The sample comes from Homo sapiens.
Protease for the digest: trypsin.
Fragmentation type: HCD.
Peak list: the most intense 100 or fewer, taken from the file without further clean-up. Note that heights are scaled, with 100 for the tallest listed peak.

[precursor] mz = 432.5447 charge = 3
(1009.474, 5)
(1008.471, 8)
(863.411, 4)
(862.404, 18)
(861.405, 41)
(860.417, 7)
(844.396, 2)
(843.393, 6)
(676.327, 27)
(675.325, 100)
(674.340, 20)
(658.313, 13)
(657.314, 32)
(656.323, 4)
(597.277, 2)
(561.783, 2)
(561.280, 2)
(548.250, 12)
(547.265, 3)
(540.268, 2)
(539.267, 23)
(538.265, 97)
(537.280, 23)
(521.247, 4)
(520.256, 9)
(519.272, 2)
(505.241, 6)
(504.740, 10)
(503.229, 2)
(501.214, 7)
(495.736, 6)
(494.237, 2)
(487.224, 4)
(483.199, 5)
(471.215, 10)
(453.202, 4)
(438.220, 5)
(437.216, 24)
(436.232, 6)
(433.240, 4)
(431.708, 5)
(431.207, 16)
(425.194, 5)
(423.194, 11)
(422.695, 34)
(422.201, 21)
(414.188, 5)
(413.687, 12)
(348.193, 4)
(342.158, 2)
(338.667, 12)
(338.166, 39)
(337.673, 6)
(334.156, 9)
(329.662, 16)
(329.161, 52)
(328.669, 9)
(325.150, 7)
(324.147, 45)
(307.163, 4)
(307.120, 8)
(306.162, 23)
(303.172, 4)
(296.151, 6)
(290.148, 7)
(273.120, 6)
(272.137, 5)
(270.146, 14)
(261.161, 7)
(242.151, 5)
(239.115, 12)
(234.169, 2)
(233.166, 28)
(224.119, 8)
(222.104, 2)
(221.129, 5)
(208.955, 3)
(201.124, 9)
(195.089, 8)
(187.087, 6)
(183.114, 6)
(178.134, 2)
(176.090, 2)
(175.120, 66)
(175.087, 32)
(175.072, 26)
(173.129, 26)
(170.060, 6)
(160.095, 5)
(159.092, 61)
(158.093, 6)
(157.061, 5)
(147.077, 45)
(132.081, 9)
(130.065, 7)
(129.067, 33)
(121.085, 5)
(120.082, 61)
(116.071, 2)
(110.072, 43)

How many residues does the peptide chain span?
10 residues in total.

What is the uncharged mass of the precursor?
In daltons, 1294.612, from (m/z − 1.00728) × 3.

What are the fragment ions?
675.325 = y5 | 538.265 = y4 | 175.120 = y1 | 120.082 = imm(F) | 159.092 = imm(W) | 329.161 = y5-H2O(2+) | 147.077 = a2 | 324.147 = int(WH) | 110.072 = imm(H) | 861.405 = y6 | 338.166 = y5(2+) | 422.695 = y6-NH3(2+) | 657.314 = y5-H2O | 233.166 = int(LF-CO) | 676.327 = y5 isotope | 175.072 = b2 | 173.129 = int(SL-CO) | 437.216 = y3 | 539.267 = y4 isotope | 306.162 = int(FW-CO) | 422.201 = y6-H2O(2+) | 862.404 = y6 isotope | 329.662 = y5-H2O(2+) isotope | 270.146 = b3-H2O | 658.313 = y5-H2O isotope | 239.115 = int(HT) | 338.667 = y5(2+) isotope | 423.194 = y6-NH3(2+) isotope | 504.740 = y7(2+) | 471.215 = int(FWH) | 334.156 = int(FW) | 520.256 = y4-H2O | 201.124 = int(SL) | 1008.471 = y7 | 261.161 = int(LF) | 501.214 = int(HTFN(+0.98)) | 325.150 = int(WH) isotope | 290.148 = y2 | 495.736 = y7-H2O(2+) | 505.241 = y7(2+) isotope | 273.120 = y2-NH3 | 296.151 = int(WH-CO) | 158.093 = y1-NH3 | 183.114 = int(SL-H2O) | 843.393 = y6-H2O | 157.061 = b2-H2O | 160.095 = imm(W) isotope | 438.220 = y3 isotope | 121.085 = imm(F) isotope | 272.137 = y2-H2O | 1009.474 = y7 isotope | 425.194 = int(WHT) | 348.193 = int(SLF) | 307.163 = int(FW-CO) isotope | 863.411 = y6 2nd isotope | 561.280 = y8(2+) | 844.396 = y6-H2O isotope | 234.169 = int(LF-CO) isotope | 540.268 = y4 2nd isotope | 561.783 = y8(2+) isotope

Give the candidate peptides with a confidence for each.
SSLFWHTFN(+0.98)R 0.99

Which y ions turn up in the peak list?
y1, y2, y3, y4, y5, y6, y7 and y8.

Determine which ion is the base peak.
Peak at m/z 675.325, assigned y5: the last 5 residues (HTFNR), charge 1+.

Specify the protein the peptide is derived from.
Spermatogenesis-associated protein 13 (SPATA13, Q96N96), residues 637 to 646.